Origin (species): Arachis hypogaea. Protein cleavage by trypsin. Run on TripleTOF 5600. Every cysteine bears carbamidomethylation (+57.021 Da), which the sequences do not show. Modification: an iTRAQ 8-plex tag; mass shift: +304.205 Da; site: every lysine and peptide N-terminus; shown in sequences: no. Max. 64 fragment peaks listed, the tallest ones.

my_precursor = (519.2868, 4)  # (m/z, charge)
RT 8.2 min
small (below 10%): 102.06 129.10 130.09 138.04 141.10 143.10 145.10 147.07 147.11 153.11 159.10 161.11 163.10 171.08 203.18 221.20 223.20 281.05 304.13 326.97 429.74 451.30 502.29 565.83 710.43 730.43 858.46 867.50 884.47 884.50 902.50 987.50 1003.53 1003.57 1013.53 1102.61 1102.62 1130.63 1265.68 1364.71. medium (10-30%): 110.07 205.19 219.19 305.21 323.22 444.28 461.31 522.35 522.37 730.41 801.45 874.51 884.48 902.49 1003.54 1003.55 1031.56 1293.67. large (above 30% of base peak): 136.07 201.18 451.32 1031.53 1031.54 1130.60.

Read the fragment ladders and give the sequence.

The 4+ precursor ion, m/z 519.2868, has neutral mass 2073.118 Da.

In the y series, reading runs from the C-terminus and begins at water plus a proton (19.018):
y1 451.32: +432.30 = K(+304.21)
y2 522.35: +71.03 = A
y4 710.43: +188.08 = a gap that may be G + M, or S + T (this step gives no order)
Whole peptide (MH+) minus the last y ion: 1363.70 = a gap, left open

For the b series, read from the N-terminus and start from a proton (1.007):
b1 461.31: +460.30 = R with the terminal +304.21
b? 730.41: +269.10 = a gap, left open
b? 801.45: +71.04 = A
b? 902.50: +101.05 = T
b? 1031.54: +129.04 = E
b? 1130.60: +99.06 = V
b? 1293.67: +163.07 = Y
b? 1364.71: +71.04 = A

Putting the steps together: R<gap 269.10>ATEVYA<gap 188.08>AK. This is not a full sequence.

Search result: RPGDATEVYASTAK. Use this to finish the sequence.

269.10: PGD, 269.101 by calculation
188.08: ST, 188.080 by calculation
Calculated mass 2073.132 Da; observed 2073.118 Da.

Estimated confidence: 99%
Fragment ions:
Imm-E 102.06
Imm-Y 136.07
tag ion 305.21
y1 451.32
b1 461.31
y2 522.35
y4 710.43
b4 730.41
b5 801.45
a6 874.51
b6-H2O 884.48
b6 902.50
a7 1003.54
b7-H2O 1013.53
b7 1031.54
a8 1102.61
b8 1130.60
a9 1265.68
b9 1293.67
b10 1364.71